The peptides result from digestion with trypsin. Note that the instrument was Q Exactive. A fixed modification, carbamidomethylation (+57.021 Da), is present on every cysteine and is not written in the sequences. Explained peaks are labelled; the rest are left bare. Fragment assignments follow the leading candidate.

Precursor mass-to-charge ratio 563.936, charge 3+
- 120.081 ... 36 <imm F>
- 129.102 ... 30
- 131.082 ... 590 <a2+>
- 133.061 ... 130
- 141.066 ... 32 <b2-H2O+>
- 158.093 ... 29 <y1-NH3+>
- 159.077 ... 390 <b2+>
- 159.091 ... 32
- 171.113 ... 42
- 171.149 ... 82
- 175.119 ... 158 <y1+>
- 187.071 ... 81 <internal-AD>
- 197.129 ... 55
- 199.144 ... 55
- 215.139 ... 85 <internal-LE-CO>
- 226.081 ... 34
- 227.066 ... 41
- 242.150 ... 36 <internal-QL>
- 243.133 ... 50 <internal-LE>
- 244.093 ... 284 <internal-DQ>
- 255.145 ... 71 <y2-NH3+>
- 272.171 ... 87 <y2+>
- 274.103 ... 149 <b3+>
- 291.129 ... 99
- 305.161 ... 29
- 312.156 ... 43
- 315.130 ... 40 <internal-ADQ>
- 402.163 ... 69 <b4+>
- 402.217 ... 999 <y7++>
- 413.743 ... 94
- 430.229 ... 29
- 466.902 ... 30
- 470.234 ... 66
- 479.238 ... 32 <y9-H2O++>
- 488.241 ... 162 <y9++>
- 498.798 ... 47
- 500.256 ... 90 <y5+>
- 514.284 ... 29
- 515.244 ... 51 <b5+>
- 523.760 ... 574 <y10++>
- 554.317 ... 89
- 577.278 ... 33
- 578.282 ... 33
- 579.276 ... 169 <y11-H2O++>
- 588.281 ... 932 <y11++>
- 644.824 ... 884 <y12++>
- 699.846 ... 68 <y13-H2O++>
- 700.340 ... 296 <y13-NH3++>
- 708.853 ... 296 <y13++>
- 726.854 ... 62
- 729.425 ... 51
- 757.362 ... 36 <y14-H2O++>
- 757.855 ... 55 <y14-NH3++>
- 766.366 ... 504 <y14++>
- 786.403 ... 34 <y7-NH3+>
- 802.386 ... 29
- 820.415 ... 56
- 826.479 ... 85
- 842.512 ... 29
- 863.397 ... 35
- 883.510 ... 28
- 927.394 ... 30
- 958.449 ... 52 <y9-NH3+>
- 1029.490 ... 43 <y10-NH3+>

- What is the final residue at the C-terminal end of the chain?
  That is arginine (R).

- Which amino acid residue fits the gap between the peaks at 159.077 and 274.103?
  The gap is 115.026, which matches aspartate (D), residue mass 115.027.

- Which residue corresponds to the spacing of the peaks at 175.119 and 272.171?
  Peak-to-peak difference 97.052; matches proline (P), residue mass 97.053.

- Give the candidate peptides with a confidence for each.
  SADQLEAGDFRGGNPR (almost certain, 99%)

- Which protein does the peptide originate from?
  Aldo-keto reductase [NADP+] (FRAAL2956, Q0RLK4), residues 196 to 211.

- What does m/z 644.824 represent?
  It is y12++ at m/z 644.824: the last 12 residues (LEAGDFRGGNPR), charge 2+.

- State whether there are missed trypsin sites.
  After R11; 1 in total.